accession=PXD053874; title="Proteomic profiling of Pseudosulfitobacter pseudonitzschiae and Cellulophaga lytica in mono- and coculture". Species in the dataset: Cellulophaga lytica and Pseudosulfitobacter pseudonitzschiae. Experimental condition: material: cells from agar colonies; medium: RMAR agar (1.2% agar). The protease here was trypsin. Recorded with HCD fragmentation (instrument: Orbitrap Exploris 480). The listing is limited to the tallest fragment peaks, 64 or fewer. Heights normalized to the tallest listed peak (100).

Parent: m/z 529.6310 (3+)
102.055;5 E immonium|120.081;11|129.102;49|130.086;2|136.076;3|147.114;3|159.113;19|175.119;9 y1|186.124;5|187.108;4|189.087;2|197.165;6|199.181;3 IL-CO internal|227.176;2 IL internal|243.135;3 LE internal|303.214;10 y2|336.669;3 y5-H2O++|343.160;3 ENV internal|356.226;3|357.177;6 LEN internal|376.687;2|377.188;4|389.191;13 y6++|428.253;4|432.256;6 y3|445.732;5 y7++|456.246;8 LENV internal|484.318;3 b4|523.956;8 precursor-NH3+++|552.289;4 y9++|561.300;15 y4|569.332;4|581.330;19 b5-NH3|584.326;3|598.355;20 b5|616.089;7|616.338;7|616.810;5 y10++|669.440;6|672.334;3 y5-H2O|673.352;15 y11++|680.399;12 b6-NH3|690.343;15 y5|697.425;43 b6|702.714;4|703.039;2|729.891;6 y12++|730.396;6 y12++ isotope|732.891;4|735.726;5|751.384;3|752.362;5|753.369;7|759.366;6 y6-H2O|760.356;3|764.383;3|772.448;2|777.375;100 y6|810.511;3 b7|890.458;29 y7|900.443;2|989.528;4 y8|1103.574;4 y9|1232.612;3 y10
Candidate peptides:
1. KILENVISEEEKR (high)
PTMs: none
Monoisotopic mass: 1585.8675 Da
Explained intensity: 68%
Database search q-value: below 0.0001
Protein: RNA polymerase, sigma 54 subunit, RpoN (Celly_1832, F0RC21)
Order not fixed by the main ion series: none